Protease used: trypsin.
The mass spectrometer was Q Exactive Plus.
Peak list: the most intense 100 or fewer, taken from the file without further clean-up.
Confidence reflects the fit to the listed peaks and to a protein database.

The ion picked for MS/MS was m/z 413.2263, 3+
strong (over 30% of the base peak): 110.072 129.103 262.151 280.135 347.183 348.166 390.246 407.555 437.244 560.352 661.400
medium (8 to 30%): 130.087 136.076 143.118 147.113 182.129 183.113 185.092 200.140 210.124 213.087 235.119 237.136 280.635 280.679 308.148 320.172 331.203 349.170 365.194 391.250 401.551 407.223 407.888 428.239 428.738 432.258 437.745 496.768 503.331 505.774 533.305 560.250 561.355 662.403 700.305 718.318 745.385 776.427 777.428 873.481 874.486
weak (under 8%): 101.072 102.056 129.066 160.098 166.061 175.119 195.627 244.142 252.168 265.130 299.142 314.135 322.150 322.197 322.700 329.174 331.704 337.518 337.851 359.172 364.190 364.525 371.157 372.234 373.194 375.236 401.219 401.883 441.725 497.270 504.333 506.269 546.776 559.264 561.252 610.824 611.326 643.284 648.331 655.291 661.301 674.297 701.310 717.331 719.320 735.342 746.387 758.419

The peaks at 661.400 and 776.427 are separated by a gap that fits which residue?
Peak-to-peak difference 115.027; matches aspartate (D), residue mass 115.027.

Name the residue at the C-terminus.
That is lysine (K).

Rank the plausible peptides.
QVHPDTGISRK (99%)

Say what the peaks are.
y1 147.113 | y3 390.246 | y3^2 195.627 | y4 503.331 | y4^2 252.168 | y5 560.352 | y5^2 280.679 | y6 661.400 | y6^2 331.203 | y7 776.427 | y8 873.481 | y8^2 437.244 | y9^2 505.774 | y9^3 337.518 | b3 365.194 | b7 735.342 | y1-H2O 129.103 | y1-NH3 130.087 | y3-H2O 372.234 | y6-H2O^2 322.197 | y7-H2O 758.419 | y8-H2O^2 428.239 | y9-H2O^2 496.768 | b2-H2O 210.124 | b3-H2O 347.183 | b3-NH3 348.166 | b5-H2O 559.264 | b5-NH3 560.250 | b5-H2O^2 280.135 | b6-NH3 661.301 | b7-H2O 717.331 | b7-NH3 718.318 | b7-H2O^2 359.172 | a1 101.072 | a2 200.140 | prec-H2O^3 407.223 | prec-NH3^3 407.555 | int PD-CO 185.092 | int PD 213.087 | int HP 235.119 | int VH 237.136 | int SR 244.142 | int PDT 314.135 | int PDTG 371.157 | immonium H 110.072 | b5-H2O^2 iso1 280.635 | y6-H2O^2 iso1 322.700 | y6^2 iso1 331.704 | y9^3 iso1 337.851 | b3-NH3 iso1 349.170 | y3 iso1 391.250 | prec-NH3^3 iso1 407.888 | y8-H2O^2 iso1 428.738 | y8^2 iso1 437.745 | y9-H2O^2 iso1 497.270 | y4 iso1 504.333 | b5-NH3 iso1 561.252 | y5 iso1 561.355 | y6 iso1 662.403 | b7-NH3 iso1 719.320 | y7 iso1 777.428 | y8 iso1 874.486